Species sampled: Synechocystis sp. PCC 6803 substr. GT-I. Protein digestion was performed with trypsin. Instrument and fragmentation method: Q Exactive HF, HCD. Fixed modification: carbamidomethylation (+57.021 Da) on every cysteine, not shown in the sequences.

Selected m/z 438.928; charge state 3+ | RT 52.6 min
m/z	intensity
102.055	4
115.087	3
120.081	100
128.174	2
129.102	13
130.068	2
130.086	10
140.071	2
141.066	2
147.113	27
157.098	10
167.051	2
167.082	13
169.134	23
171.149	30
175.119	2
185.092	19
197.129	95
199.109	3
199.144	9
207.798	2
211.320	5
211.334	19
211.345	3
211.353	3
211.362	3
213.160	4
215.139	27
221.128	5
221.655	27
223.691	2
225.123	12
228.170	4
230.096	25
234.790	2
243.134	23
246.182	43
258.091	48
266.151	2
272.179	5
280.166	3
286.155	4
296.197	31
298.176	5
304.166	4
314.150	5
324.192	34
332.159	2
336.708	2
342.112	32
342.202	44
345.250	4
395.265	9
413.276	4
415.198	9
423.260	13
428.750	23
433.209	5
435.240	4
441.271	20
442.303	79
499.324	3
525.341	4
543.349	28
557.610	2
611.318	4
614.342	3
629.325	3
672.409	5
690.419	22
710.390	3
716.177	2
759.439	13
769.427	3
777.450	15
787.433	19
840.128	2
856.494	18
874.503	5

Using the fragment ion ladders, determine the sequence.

Charge 3+ and m/z 438.928 put the neutral mass of the precursor at 1313.762 Da.

The y series goes from the C-terminus, and its starting value is water plus a proton (19.018):
y1 147.113: +128.095 = K
y2 246.182: +99.069 = V
y3 345.250: +99.068 = V
y4 442.303: +97.053 = P
y5 543.349: +101.046 = T
y6 690.419: +147.070 = F
y7 777.450: +87.031 = S
y8 874.503: +97.053 = P
Taking the last y ion from MH+ leaves 440.27 = a gap of unknown composition

b-ion ladder, read starting at the N-terminus, from a single proton (1.007):
b2 243.134: +242.127 = a gap consistent with E + L/I, or K + N
b3 342.202: +99.068 = V
b4 441.271: +99.069 = V

Together the steps give <gap 242.127>VVPSFTPVVK, with each open stretch written as its mass.

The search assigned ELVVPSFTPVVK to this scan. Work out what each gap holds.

The gap of 242.127 is EL, calculated 242.127.
Peptide mass: 1313.759 Da (calculated).

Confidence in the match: secure, 99%
Labelled peaks: y1 = 147.11, y2 = 246.18, y3 = 345.25, y4 = 442.30, y4 2+ = 221.66, y5 = 543.35, y5 2+ = 272.18, y6 = 690.42, y7 = 777.45, y8 = 874.50, b2 = 243.13, b3 = 342.20, b4 = 441.27, y1-H2O = 129.10, y1-NH3 = 130.09, y2-H2O = 228.17, y5-H2O = 525.34, y6-H2O = 672.41, y6-H2O 2+ = 336.71, y7-H2O = 759.44, y8-H2O = 856.49, y8-H2O 2+ = 428.75, b2-H2O = 225.12, b3-H2O = 324.19, b4-H2O = 423.26, a1 = 102.06, a2 = 215.14, a4 = 413.28, internal-PS-CO = 157.10, internal-PS-H2O = 167.08, internal-VP-CO = 169.13, internal-VV-CO = 171.15, internal-PS = 185.09, internal-VP = 197.13, internal-TP = 199.11, internal-VV = 199.14, internal-LV = 213.16, internal-TPV-H2O = 280.17, internal-VVP = 296.20, internal-TPV = 298.18, internal-PSF-H2O = 314.15, internal-PSF = 332.16, internal-PSFT = 433.21, imm. F = 120.08